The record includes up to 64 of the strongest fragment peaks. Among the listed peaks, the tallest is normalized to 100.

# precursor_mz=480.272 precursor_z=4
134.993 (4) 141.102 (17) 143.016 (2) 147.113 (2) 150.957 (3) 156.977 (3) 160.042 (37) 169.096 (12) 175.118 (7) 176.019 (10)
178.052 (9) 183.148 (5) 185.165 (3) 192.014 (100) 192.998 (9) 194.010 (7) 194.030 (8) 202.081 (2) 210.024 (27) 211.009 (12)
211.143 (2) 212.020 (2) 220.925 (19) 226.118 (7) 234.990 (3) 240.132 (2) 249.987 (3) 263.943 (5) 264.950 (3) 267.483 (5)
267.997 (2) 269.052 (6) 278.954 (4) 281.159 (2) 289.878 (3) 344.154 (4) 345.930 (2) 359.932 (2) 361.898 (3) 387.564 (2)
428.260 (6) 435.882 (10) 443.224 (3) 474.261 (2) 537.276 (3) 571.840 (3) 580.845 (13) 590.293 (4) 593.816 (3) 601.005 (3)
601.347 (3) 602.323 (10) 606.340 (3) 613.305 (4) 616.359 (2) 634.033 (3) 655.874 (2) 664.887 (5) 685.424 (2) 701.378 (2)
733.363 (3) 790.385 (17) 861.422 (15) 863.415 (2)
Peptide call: unidentified

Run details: The study covers Homo sapiens and Mus musculus. Proteins were subjected to digestion with trypsin. These spectra were measured on Q Exactive.